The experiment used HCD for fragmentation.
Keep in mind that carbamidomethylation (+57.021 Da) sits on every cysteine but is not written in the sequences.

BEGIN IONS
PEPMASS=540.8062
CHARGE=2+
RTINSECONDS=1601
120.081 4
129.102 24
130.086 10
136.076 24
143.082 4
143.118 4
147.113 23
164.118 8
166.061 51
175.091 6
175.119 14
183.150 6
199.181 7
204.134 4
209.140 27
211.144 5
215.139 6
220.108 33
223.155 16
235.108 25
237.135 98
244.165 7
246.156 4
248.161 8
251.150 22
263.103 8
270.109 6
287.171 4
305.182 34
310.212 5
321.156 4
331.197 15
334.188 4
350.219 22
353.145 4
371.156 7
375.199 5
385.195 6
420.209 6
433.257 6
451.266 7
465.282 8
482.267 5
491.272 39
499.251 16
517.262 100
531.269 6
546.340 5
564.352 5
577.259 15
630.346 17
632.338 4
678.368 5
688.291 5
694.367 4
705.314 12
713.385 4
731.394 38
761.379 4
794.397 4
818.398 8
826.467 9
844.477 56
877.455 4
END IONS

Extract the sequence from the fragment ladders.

The precursor at m/z 540.8062 with charge 2+ has a neutral mass of 1079.598 Da.

y-ion series, C-terminus onward, starting at 19.018 (water plus a proton):
y1 147.113: +128.095 = K
y2 248.161: +101.048 = T
y3 305.182: +57.021 = G
y4 420.209: +115.027 = D
y5 517.262: +97.053 = P
y6 630.346: +113.084 = L/I
y7 731.394: +101.048 = T
y8 844.477: +113.083 = L/I
Whole peptide (MH+) minus the last y ion: 236.13 = a gap (could be H + V, in either order)

With a proton (1.007) as the starting point, the b ladder from the N-terminus reads:
b2 237.135: +236.128 = a gap (could be H + V, in either order)
b3 350.219: +113.084 = L/I
b4 451.266: +101.047 = T
b5 564.352: +113.086 = L/I

Result: (236.128 Da)LTLPDGTK, incomplete where a mass is shown. Mass does not tell L from I, so L stands for either.

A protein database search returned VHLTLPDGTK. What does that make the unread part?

Gap 236.128 -> VH (236.127)
Its calculated mass is 1079.598 Da, and the precursor gives 1079.598.

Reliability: 0.99
Peaks accounted for:
| m/z | ion |
|---|---|
| 517.262 | y5 |
| 237.135 | b2 |
| 844.477 | y8 |
| 491.272 | y9++ |
| 731.394 | y7 |
| 305.182 | y3 |
| 209.140 | a2 |
| 129.102 | y1-H2O |
| 147.113 | y1 |
| 350.219 | b3 |
| 251.150 | int(HL) |
| 630.346 | y6 |
| 499.251 | y5-H2O |
| 223.155 | int(HL-CO) |
| 130.086 | y1-NH3 |
| 826.467 | y8-H2O |
| 248.161 | y2 |
| 465.282 | int(HLTL) |
| 371.156 | int(PDGT) |
| 451.266 | b4 |
| 420.209 | y4 |
| 183.150 | int(LP-CO) |
| 215.139 | int(LT) |
| 433.257 | b4-H2O |
| 270.109 | int(PDG) |
| 482.267 | y9-H2O++ |
| 564.352 | b5 |
| 211.144 | int(LP) |
| 546.340 | b5-H2O |
| 287.171 | y3-H2O |
| 713.385 | y7-H2O |